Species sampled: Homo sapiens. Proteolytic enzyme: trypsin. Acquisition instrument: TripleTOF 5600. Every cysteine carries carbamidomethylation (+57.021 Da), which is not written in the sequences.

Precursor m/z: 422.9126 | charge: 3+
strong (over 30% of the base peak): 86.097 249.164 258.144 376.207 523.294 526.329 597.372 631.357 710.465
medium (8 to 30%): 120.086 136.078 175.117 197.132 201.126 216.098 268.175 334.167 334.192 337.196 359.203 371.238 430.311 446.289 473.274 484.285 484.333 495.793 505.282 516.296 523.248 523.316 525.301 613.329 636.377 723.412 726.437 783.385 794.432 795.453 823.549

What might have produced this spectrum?
LYPVASLFTQK
Probability: 90%

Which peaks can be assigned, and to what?
| m/z | ion |
|---|---|
| 523.294 | y4 |
| 86.097 | immonium L/I |
| 249.164 | a2 |
| 631.357 | b6 |
| 258.144 | y2-NH3 |
| 636.377 | y5 |
| 197.132 | internal PV |
| 723.412 | y6 |
| 201.126 | internal SL |
| 495.793 | y9++ |
| 726.437 | b7-H2O |
| 473.274 | b4 |
| 505.282 | y4-H2O |
| 794.432 | y7 |
| 136.078 | immonium Y |
| 359.203 | y3-NH3 |
| 613.329 | b6-H2O |

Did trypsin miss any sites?
No missed cleavages.

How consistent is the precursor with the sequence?
Calc. m/z 422.9079, error +11.0 ppm.

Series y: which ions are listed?
y4, y5, y6, y7 and y9.